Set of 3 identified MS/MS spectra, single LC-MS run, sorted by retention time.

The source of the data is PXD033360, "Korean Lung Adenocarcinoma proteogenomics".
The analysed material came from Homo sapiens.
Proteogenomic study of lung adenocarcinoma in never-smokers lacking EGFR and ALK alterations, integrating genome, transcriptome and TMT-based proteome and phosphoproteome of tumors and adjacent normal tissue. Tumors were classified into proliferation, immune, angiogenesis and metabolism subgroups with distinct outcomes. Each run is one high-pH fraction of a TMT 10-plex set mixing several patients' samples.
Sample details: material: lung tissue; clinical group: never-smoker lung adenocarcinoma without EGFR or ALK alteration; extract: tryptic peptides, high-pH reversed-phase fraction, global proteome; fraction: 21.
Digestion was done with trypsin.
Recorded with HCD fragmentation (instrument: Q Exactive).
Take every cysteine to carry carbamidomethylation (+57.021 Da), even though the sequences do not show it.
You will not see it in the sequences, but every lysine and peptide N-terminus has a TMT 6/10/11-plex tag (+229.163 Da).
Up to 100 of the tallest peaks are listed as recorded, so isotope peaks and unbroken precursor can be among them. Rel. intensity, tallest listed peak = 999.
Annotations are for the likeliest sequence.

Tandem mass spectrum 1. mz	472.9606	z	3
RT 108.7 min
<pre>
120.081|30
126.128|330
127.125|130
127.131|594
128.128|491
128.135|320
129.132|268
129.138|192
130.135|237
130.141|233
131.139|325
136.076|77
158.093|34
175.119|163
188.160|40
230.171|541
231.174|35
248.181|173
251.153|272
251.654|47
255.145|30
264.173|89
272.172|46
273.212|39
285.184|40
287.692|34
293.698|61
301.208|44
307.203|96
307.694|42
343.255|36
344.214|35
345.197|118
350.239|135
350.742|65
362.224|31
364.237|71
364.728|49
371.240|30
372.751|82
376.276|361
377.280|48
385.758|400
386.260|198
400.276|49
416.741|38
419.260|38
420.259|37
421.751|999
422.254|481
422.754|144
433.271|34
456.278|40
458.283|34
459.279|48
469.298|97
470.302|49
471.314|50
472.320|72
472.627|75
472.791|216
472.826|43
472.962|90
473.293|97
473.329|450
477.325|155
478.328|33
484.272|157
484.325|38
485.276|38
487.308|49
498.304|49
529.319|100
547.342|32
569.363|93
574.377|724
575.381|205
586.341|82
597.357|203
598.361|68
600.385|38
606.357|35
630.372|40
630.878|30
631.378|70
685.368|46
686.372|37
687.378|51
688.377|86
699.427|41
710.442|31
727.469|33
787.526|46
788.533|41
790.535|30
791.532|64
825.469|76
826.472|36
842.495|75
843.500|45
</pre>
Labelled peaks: y1 +K = 376.276, y2 +T = 477.325, y3 +P = 574.377, y3 2+ = 287.692, b1 +D = 345.197, b2 2+ +R = 251.153, b3 2+ +I = 307.694, b4 +L = 727.469, b4 2+ = 364.237, b5 +D = 842.495, b5 2+ = 421.751, b2-NH3 = 484.272, b3-NH3 = 597.357, b4-NH3 = 710.442, b5-NH3 = 825.469, prec 3+ = 472.627, RILD internal = 498.304, cleaved tag = 230.171, tag reporter = 126.128, tag reporter = 127.125, tag reporter = 127.131, tag reporter = 128.128, tag reporter = 128.135, tag reporter = 129.132, tag reporter = 129.138, tag reporter = 130.135, tag reporter = 130.141, tag reporter = 131.139, cleaved tag M+1 = 231.174, b2 2+ M+1 = 251.654, y1 M+1 = 377.280, b5 2+ M+1 = 422.254, b5 2+ M+2 = 422.754, prec 3+ M+1 = 472.962, prec 3+ M+2 = 473.293, y2 M+1 = 478.328, b2-NH3 M+1 = 485.276, y3 M+1 = 575.381, b3-NH3 M+1 = 598.361, b5-NH3 M+1 = 826.472, b5 M+1 = 843.500
Peptide call: DRILDPTK picked at isotope +1, probability 99%
Molecular formula: C57[13C]8H112N14[15N]2O18 | Intensity explained: 66% | Bonds covered: 7 of 7 | Taxon: Homo sapiens | Observed mass: 1415.860 Da (M+1 peak)

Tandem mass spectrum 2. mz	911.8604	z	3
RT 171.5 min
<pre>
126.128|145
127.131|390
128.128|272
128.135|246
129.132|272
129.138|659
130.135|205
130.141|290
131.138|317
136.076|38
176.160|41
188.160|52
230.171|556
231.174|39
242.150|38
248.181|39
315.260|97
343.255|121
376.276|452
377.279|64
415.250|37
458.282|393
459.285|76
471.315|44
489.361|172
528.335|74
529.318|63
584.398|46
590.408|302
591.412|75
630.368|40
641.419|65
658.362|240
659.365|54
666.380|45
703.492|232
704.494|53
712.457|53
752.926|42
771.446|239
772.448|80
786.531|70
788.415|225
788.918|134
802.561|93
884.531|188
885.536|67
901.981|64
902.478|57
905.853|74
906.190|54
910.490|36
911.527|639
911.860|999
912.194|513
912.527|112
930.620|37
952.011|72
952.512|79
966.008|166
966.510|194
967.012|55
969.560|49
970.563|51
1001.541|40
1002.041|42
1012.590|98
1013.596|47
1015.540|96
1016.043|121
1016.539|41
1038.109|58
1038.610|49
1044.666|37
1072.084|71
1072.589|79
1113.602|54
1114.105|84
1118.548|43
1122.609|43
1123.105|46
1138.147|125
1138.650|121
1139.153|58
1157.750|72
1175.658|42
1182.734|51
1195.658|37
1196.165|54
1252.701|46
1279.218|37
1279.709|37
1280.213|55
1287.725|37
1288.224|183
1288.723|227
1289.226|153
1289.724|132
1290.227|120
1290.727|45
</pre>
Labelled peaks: y1 +K = 376.276, y2 +I = 489.361, y3 +T = 590.408, y4 +I = 703.492, y5 +V = 802.561, y6 +Q = 930.620, y7 +N = 1044.666, y8 +L = 1157.750, y15 2+ = 1038.109, y17 2+ +AE = 1138.147, y18 2+ +D = 1195.658, b1 +L = 343.255, b2 +D = 458.282, b3 +A = 529.318, b4 +E = 658.362, b5 +L = 771.446, b6 +I = 884.531, b7 +Q = 1012.590, b8 +Y = 1175.658, b9 2+ +R = 666.380, b11 2+ +ED = 788.415, b13 2+ +LN = 901.981, b14 2+ +Q = 966.008, b15 2+ +V = 1015.540, b16 2+ +I = 1072.084, b17 2+ +T = 1122.609, b17-H2O 2+ = 1113.602, b17-NH3 2+ = 1114.105, a1 = 315.260, a4 = 630.368, prec-NH3 3+ = 905.853, prec 3+ = 911.527, IQ internal = 242.150, immonium Y = 136.076, cleaved tag = 230.171, tag reporter = 126.128, tag reporter = 127.131, tag reporter = 128.128, tag reporter = 128.135, tag reporter = 129.132, tag reporter = 129.138, tag reporter = 130.135, tag reporter = 130.141, tag reporter = 131.138, cleaved tag M+1 = 231.174, y1 M+1 = 377.279, b2 M+1 = 459.285, y3 M+1 = 591.412, b4 M+1 = 659.365, y4 M+1 = 704.494, b5 M+1 = 772.448, b11 2+ M+1 = 788.918, b6 M+1 = 885.536, b13 2+ M+1 = 902.478, prec-NH3 3+ M+1 = 906.190, prec 3+ M+1 = 911.860, prec 3+ M+2 = 912.194, prec 3+ M+3 = 912.527, b14 2+ M+1 = 966.510, b14 2+ M+2 = 967.012, b7 M+1 = 1013.596, b15 2+ M+1 = 1016.043, b15 2+ M+2 = 1016.539, y15 2+ M+1 = 1038.610, b16 2+ M+1 = 1072.589, b17 2+ M+1 = 1123.105, y17 2+ M+1 = 1138.650, y17 2+ M+2 = 1139.153, y18 2+ M+1 = 1196.165
Peptide call: LDAELIQYREDLNQVITIK picked at isotope +1, probability 99%
Molecular formula: C117[13C]8H208N28[15N]2O37 | Intensity explained: 84% | Bonds covered: 17 of 18 | Taxon: Homo sapiens | Observed mass: 2732.559 Da (M+1 peak)

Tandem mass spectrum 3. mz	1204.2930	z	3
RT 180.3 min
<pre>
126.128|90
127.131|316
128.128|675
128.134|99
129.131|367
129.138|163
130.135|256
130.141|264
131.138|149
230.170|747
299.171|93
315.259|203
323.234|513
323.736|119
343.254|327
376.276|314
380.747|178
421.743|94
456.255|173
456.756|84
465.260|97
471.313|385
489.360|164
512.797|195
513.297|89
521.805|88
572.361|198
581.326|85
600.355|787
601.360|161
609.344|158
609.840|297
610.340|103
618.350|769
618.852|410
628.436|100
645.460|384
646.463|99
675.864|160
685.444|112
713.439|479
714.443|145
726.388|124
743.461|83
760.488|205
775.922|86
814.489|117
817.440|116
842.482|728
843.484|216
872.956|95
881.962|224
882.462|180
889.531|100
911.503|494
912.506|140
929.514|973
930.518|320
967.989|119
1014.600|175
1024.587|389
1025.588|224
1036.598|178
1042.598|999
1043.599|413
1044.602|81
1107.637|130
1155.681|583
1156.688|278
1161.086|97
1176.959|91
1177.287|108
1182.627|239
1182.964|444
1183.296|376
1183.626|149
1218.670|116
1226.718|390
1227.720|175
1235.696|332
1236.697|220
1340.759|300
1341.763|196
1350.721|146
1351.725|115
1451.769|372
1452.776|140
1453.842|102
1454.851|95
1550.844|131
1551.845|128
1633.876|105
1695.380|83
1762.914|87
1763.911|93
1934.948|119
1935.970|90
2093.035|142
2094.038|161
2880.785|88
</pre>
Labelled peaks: y1 +K = 376.276, y2 +L = 489.360, y3 +R = 645.460, y3 2+ = 323.234, y4 +D = 760.488, y4 2+ = 380.747, y5 +E = 889.531, y6 +F = 1036.598, y7 +A = 1107.637, y8 +Q = 1235.696, y8 2+ = 618.350, y9 +D = 1350.721, y9 2+ = 675.864, y10 +T = 1451.769, y10 2+ = 726.388, y11 +V = 1550.844, y11 2+ = 775.922, b1 +L = 343.254, b2 +Q = 471.313, b3 +E = 600.355, b4 +L = 713.439, b5 +E = 842.482, b6 +S = 929.514, b7 +L = 1042.598, b8 +I = 1155.681, b9 +A = 1226.718, b10 +N = 1340.759, b11 +L = 1453.842, y3-NH3 = 628.436, y4-NH3 = 743.461, y8-NH3 = 1218.670, y8-H2O 2+ = 609.344, y8-NH3 2+ = 609.840, y12-CH4SO = 1633.876, y13-CH4SO = 1762.914, y17-CH4SO = 2093.035, b6-H2O = 911.503, b7-H2O = 1024.587, a1 = 315.259, a3 = 572.361, a4 = 685.444, a5 = 814.489, a7 = 1014.600, prec-CH4SO 3+ = 1182.627, IAN internal = 299.171, cleaved tag = 230.170, tag reporter = 126.128, tag reporter = 127.131, tag reporter = 128.128, tag reporter = 128.134, tag reporter = 129.131, tag reporter = 129.138, tag reporter = 130.135, tag reporter = 130.141, tag reporter = 131.138, y3 2+ M+1 = 323.736, b3 M+1 = 601.360, y8-NH3 2+ M+1 = 610.340, y8 2+ M+1 = 618.852, y3 M+1 = 646.463, b4 M+1 = 714.443, b5 M+1 = 843.484, b6-H2O M+1 = 912.506, b6 M+1 = 930.518, b7-H2O M+1 = 1025.588, b7 M+1 = 1043.599, b7 M+2 = 1044.602, b8 M+1 = 1156.688, prec-CH4SO 3+ M+1 = 1182.964, prec-CH4SO 3+ M+2 = 1183.296, prec-CH4SO 3+ M+3 = 1183.626, b9 M+1 = 1227.720, y8 M+1 = 1236.697, b10 M+1 = 1341.763, y9 M+1 = 1351.725, y10 M+1 = 1452.776, b11 M+1 = 1454.851, y11 M+1 = 1551.845, y13-CH4SO M+1 = 1763.911, y17-CH4SO M+1 = 2094.038
Peptide call: LQELESLIANLGTGDEM(ox)VTDQAFEDRLK picked at isotope +1, probability 99%
Molecular formula: C150[13C]8H259N37[15N]2O54S | Intensity explained: 90% | Bonds covered: 22 of 27 | Taxon: Homo sapiens | Observed mass: 3609.857 Da (M+1 peak)